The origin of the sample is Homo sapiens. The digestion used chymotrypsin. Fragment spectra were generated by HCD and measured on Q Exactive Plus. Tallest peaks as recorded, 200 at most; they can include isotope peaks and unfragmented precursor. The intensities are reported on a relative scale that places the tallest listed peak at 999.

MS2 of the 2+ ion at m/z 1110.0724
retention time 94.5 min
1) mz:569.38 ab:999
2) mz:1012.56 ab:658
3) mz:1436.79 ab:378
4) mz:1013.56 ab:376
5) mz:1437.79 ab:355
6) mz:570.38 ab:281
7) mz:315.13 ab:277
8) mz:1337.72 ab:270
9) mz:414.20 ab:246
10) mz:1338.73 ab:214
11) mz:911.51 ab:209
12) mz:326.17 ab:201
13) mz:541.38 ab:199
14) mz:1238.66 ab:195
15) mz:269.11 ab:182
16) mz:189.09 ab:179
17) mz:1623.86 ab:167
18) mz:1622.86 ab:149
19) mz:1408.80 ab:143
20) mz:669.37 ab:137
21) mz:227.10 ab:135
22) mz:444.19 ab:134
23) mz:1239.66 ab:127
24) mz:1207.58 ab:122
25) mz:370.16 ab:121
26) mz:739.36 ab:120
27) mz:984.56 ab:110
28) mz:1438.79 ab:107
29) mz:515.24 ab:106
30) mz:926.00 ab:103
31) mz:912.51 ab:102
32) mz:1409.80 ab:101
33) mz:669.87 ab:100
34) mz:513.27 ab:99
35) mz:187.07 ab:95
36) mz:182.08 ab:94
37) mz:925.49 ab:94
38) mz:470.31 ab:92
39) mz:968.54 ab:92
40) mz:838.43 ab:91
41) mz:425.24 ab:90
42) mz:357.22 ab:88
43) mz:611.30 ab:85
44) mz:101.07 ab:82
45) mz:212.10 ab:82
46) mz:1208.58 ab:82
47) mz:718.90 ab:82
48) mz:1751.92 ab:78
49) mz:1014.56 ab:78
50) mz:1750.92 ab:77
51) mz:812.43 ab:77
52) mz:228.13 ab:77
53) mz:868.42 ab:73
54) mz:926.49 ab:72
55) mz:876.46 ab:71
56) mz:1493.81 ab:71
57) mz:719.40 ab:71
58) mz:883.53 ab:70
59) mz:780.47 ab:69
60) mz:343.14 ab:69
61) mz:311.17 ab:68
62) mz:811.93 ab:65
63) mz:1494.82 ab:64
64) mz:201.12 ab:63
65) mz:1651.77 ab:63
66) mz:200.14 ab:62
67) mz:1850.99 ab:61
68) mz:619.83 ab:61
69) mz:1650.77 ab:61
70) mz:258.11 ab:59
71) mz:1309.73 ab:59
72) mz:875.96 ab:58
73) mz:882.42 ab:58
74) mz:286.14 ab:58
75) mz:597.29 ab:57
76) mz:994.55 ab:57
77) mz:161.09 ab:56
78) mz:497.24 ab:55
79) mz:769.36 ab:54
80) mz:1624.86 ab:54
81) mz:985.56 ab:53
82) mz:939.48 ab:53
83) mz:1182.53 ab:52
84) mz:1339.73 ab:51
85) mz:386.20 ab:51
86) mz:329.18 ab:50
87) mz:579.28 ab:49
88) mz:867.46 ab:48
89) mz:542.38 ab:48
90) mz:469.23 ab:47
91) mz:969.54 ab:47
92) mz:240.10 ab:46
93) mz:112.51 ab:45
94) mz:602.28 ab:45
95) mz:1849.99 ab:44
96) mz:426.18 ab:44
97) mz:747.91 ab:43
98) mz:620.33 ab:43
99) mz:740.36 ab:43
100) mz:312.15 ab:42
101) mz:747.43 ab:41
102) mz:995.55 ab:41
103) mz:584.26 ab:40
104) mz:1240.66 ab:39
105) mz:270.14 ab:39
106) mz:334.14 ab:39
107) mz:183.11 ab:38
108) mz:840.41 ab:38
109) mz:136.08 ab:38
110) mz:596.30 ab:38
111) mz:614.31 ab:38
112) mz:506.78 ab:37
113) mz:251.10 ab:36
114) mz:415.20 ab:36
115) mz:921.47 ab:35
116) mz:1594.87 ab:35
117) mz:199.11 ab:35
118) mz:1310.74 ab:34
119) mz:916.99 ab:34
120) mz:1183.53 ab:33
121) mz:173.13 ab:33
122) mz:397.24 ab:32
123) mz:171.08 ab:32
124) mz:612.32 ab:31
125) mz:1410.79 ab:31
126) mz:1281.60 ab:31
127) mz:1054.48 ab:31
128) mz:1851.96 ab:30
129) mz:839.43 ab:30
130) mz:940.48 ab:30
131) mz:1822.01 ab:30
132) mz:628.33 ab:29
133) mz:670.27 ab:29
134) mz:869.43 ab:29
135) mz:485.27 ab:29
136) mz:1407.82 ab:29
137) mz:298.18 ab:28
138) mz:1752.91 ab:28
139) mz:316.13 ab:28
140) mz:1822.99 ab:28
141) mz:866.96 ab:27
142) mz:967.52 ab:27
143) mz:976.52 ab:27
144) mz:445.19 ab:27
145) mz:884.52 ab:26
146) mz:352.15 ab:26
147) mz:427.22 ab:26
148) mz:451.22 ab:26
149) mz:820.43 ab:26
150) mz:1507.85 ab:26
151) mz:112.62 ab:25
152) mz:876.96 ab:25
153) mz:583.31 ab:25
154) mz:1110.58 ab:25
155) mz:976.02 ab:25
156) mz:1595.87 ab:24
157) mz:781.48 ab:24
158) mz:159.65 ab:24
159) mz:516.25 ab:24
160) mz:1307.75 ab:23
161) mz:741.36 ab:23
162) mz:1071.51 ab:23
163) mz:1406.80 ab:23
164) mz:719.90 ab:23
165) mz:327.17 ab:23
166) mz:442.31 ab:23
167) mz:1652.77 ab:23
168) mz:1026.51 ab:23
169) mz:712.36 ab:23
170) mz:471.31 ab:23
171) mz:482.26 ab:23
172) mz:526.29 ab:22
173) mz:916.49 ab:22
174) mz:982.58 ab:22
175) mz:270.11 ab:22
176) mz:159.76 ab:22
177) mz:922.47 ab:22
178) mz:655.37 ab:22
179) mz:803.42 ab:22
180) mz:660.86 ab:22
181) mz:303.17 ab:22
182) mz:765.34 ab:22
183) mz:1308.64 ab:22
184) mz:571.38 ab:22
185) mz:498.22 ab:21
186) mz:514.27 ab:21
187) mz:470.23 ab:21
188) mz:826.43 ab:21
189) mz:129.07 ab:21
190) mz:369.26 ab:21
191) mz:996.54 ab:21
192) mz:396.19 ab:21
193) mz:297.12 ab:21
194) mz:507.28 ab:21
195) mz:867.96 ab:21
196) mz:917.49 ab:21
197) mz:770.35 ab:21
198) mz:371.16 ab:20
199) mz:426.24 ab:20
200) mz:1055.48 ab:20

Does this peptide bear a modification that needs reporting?
No.

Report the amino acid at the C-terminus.
Tyrosine (Y).

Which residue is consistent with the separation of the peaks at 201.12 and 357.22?
The distance between the peaks is 156.10, which fits the residue mass of arginine (R), 156.10.

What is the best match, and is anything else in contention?
SIRLVPNMTPEVVGEQVTSY
Estimated probability: 99%

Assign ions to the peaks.
101.07 [immonium Q] | 136.08 [immonium Y] | 161.09 [int. TS-CO] | 171.08 [int. TS-H2O] | 173.13 [a2] | 182.08 [y1] | 183.11 [b2-H2O] | 187.07 [int. GE] | 189.09 [int. TS] | 199.11 [int. TP] | 200.14 [int. QV-CO] | 201.12 [b2] | 212.10 [int. PN] | 227.10 [int. PE] | 228.13 [int. QV] | 240.10 [int. EQ-H2O] | 251.10 [y2-H2O] | 258.11 [int. EQ] | 269.11 [y2] | 270.11 [y2 isotope] | 286.14 [int. VGE] | 297.12 [int. GEQ-H2O] | 311.17 [int. VPN] | 315.13 [int. GEQ] | 316.13 [int. GEQ isotope] | 326.17 [int. PEV] | 327.17 [int. PEV isotope] | 329.18 [int. QVT] | 343.14 [int. PNM] | 352.15 [y3-H2O] | 357.22 [b3] | 369.26 [int. RLV] | 370.16 [y3] | 414.20 [int. VGEQ] | 415.20 [int. VGEQ isotope] | 425.24 [int. PEVV] | 426.24 [int. PEVV isotope] | 427.22 [int. TPEV] | 442.31 [a4] | 444.19 [int. PNMT] | 445.19 [int. PNMT isotope] | 451.22 [y4-H2O] | 469.23 [y4] | 470.23 [y4 isotope] | 470.31 [b4] | 471.31 [b4 isotope] | 482.26 [int. PEVVG] | 541.38 [a5] | 542.38 [a5 isotope] | 569.38 [b5] | 570.38 [b5 isotope] | 571.38 [b5 2nd isotope] | 579.28 [y5-H2O] | 597.29 [y5] | 611.30 [int. PEVVGE] | 619.83 [b11++] | 620.33 [b11++ isotope] | 660.86 [b12-NH3++] | 669.37 [b12++] | 669.87 [b12++ isotope] | 718.90 [b13++] | 719.40 [b13++ isotope] | 719.90 [b13++ 2nd isotope] | 765.34 [y7-H2O] | 780.47 [b7] | 803.42 [b15-NH3++] | 811.93 [b15++] | 812.43 [b15++ isotope] | 866.96 [b16-H2O++] | 867.46 [b16-H2O++ isotope] | 867.96 [b16-H2O++ 2nd isotope] | 875.96 [b16++] | 876.46 [b16++ isotope] | 876.96 [b16++ 2nd isotope] | 882.42 [y8] | 911.51 [b8] | 912.51 [b8 isotope] | 916.49 [b17-H2O++] | 916.99 [b17-H2O++ isotope] | 925.49 [b17++] | 926.00 [b17++ isotope] | 926.49 [b17++ 2nd isotope] | 976.02 [b18++] | 976.52 [b18++ isotope] | 984.56 [a9] | 985.56 [a9 isotope] | 994.55 [b9-H2O] | 995.55 [b9-H2O isotope] | 1012.56 [b9] | 1013.56 [b9 isotope] | 1014.56 [b9 2nd isotope] | 1207.58 [y11] | 1208.58 [y11 isotope] | 1238.66 [b11] | 1239.66 [b11 isotope] | 1240.66 [b11 2nd isotope] | 1308.64 [y12] | 1309.73 [a12] | 1310.74 [a12 isotope] | 1337.72 [b12] | 1338.73 [b12 isotope] | 1339.73 [b12 2nd isotope] | 1408.80 [a13] | 1409.80 [a13 isotope] | 1410.79 [a13 2nd isotope] | 1436.79 [b13] | 1437.79 [b13 isotope] | 1438.79 [b13 2nd isotope] | 1493.81 [b14] | 1494.82 [b14 isotope] | 1594.87 [a15] | 1595.87 [a15 isotope] | 1622.86 [b15] | 1623.86 [b15 isotope] | 1624.86 [b15 2nd isotope] | 1650.77 [y15] | 1651.77 [y15 isotope] | 1652.77 [y15 2nd isotope] | 1750.92 [b16] | 1751.92 [b16 isotope] | 1752.91 [b16 2nd isotope] | 1849.99 [b17] | 1850.99 [b17 isotope]

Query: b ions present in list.
b2, b3, b4, b5, b7, b8, b9, b11, b12, b13, b14, b15, b16, b17 and b18.

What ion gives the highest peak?
The m/z 569.38 peak is b5, meaning the first 5 residues (SIRLV), charge 1+.

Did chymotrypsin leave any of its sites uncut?
Yes; the enzyme missed 1, after L4.

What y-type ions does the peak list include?
y1, y2, y3, y4, y5, y8, y11, y12 and y15.